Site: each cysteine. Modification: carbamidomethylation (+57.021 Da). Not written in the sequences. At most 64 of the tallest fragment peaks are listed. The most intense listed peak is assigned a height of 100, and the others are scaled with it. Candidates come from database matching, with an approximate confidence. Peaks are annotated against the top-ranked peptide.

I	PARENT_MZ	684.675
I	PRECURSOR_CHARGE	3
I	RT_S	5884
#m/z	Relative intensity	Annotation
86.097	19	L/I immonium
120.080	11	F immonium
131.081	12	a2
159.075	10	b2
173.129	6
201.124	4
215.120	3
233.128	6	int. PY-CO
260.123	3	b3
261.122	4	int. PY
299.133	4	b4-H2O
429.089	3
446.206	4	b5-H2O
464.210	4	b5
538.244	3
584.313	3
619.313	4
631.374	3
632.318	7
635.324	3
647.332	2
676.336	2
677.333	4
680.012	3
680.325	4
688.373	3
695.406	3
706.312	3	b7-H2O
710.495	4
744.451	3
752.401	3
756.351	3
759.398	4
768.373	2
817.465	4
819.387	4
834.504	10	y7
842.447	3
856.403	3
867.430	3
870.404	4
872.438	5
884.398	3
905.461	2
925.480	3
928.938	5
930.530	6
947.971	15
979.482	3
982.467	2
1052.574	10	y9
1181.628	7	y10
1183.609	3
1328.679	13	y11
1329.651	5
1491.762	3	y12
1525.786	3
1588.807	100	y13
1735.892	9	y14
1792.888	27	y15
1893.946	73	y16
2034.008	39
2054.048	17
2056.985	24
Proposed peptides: {"SATGFPYFESMGFKELLK": "near certain"}
Modifications: none; Calculated monoisotopic mass: 2051.0074 Da; Share of listed intensity explained: 59%; Order taken from the database: S1-A2, S10-M11, G12-K18

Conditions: Sample source (organism): Pseudomonas fluorescens. Pseudomonas fluorescens isolates from an apple packhouse that inhibit Listeria on solid media were profiled by whole-cell lysate proteomics to compare secretion system proteins, especially the type VI secretion system, among strains. Four strains were analysed. Sample details: material: cells; medium: BHI broth; time: 24 h growth; extract: whole-cell lysate, tryptic digest. The proteins were cleaved with trypsin. MS instrument: TripleTOF 6600.